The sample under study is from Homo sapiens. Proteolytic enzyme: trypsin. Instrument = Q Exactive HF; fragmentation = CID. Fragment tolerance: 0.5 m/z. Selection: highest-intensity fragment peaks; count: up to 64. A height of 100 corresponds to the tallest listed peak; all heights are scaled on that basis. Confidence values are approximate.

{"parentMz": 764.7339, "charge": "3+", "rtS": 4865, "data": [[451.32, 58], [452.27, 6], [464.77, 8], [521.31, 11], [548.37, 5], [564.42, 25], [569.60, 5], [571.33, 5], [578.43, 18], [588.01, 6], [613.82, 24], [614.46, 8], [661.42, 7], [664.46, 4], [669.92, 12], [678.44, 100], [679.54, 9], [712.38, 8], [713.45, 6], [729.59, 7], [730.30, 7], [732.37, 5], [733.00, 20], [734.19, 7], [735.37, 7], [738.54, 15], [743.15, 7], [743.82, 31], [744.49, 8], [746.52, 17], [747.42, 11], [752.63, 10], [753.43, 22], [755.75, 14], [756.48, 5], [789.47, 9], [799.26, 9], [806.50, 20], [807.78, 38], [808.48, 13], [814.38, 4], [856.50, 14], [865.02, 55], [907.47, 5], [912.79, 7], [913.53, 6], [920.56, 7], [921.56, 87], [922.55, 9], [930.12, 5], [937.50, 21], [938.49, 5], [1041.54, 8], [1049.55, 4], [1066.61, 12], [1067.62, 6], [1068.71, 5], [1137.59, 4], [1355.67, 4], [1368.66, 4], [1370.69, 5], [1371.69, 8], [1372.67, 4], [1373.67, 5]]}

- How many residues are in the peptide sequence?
  14 residues.

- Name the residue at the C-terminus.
  Residue: lysine (K).

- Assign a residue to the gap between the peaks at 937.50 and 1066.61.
  Peak-to-peak difference 129.11; matches glutamate (E), residue mass 129.04.

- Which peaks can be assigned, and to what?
  y(1) 451.32; y(2) 564.42; y(3) 678.44; y(4) 806.50; y(5) 937.50; y(6) 1066.61; y(13)²⁺ 930.12; b(2) 571.33; b(4) 814.38; b(5)²⁺ 464.77; b(6) 1041.54; b(6)²⁺ 521.31; b(7)²⁺ 578.43; b(8)²⁺ 613.82; b(9) 1355.67; b(10)²⁺ 743.82; b(11)²⁺ 807.78; b(12)²⁺ 865.02; b(13)²⁺ 921.56; y(3)-NH3 661.42; y(4)-NH3 789.47; y(5)-NH3 920.56; y(6)-NH3 1049.55; y(1)+i 452.27; y(3)+i 679.54; y(5)+i 938.49; y(6)+i 1067.62

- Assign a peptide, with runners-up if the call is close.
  {"[TMTpro]-EHNENLNAEMQNLK[TMTpro]": "very strong, 99%"}

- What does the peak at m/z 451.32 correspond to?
  Peak at m/z 451.32, assigned y(1): the last residue (K), charge 1+.